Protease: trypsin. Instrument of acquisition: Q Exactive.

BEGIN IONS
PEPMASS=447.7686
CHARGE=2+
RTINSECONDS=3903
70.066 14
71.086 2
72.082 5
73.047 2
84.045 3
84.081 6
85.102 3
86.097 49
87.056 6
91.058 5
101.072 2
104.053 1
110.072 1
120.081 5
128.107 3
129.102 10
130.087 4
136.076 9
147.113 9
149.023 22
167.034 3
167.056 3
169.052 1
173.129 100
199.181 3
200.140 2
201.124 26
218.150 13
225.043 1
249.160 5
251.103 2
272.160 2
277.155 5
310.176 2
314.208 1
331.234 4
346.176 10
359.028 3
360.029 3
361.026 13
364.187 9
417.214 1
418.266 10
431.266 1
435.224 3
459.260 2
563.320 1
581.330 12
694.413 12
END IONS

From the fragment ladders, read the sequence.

At charge 2+, a precursor m/z of 447.7686 gives a neutral mass of 893.523 Da.

y series read C-terminus first; origin at water plus a proton (19.018):
y1 147.113: +128.095 = K
y2 218.150: +71.037 = A
y3 331.234: +113.084 = L/I
y4 418.266: +87.032 = S
y5 581.330: +163.064 = Y
y6 694.413: +113.083 = L/I
Beyond the last y ion, up to the whole peptide (MH+): 200.12 = a mass that would fit L/I + S, or T + V

Series: b; read from: N-terminus; start: a proton (1.007):
b2 201.124: +200.117 = a mass that would fit L/I + S, or T + V
b3 314.208: +113.084 = L/I

Putting the steps together: [200.117 Da]LYSLAK. This is not a full sequence. Any L could be I.

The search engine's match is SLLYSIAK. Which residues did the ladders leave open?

200.117 Da is SL, whose residues add up to 200.116.
Whole peptide: calculated 893.522 Da, measured 893.523.

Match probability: 99%
Ions assigned:
  147.113 y1
  218.150 y2
  331.234 y3
  418.266 y4
  581.330 y5
  694.413 y6
  201.124 b2
  314.208 b3
  129.102 y1-H2O
  130.087 y1-NH3
  200.140 y2-H2O
  563.320 y5-H2O
  459.260 b4-H2O
  173.129 a2
  249.160 internal LY-CO
  251.103 internal YS
  272.160 internal SIA
  277.155 internal LY
  346.176 internal LYS-H2O
  364.187 internal LYS
  435.224 internal YSIA
  84.081 imm(K-NH3)
  86.097 imm(L/I)
  136.076 imm(Y)